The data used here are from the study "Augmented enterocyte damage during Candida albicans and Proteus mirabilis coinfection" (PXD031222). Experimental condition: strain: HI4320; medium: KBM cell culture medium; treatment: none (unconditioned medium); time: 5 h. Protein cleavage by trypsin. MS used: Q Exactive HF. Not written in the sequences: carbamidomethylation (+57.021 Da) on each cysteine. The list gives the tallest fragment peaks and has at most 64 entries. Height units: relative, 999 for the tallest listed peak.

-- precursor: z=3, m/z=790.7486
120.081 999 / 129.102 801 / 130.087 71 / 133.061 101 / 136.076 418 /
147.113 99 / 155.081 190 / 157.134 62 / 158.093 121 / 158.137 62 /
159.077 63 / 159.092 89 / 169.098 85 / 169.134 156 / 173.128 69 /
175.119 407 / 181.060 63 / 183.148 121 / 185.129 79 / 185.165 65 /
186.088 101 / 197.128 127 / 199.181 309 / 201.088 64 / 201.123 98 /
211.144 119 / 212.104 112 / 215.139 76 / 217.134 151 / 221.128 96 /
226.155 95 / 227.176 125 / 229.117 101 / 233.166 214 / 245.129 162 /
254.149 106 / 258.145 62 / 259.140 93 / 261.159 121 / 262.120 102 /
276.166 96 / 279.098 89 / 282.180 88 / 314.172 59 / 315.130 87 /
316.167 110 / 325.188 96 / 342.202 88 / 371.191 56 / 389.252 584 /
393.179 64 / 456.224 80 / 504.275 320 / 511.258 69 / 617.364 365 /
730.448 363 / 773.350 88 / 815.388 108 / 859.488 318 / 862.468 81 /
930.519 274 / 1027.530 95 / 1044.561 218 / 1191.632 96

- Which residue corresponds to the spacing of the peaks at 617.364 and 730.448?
  The residue mass of leucine or isoleucine (L/I) is 113.084, which matches the gap of 113.084.

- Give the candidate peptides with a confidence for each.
  FLKPFAGTESTFNAEIIDITR
Confidence: firm, 99%
Other possibilities: none in contention

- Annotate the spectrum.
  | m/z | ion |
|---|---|
| 175.12 | y1 |
| 276.17 | y2 |
| 504.28 | y4 |
| 617.36 | y5 |
| 730.45 | y6 |
| 859.49 | y7 |
| 930.52 | y8 |
| 1044.56 | y9 |
| 1191.63 | y10 |
| 261.16 | b2 |
| 389.25 | b3 |
| 862.47 | b8 |
| 158.09 | y1-NH3 |
| 259.14 | y2-NH3 |
| 1027.53 | y9-NH3 |
| 233.17 | a2 |
| 159.08 | GT internal |
| 186.09 | NA internal |
| 197.13 | IT-H2O internal |
| 199.18 | II-CO internal |
| 201.09 | AE internal |
| 201.12 | ID-CO internal |
| 215.14 | IT internal |
| 217.13 | PF-CO internal |
| 226.16 | KP internal |
| 227.18 | II internal |
| 229.12 | ID internal |
| 245.13 | PF internal |
| 262.12 | FN internal |
| 314.17 | AEI internal |
| 315.13 | NAE internal |
| 342.20 | IID internal |
| 120.08 | immonium F |

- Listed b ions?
  b2, b3 and b8.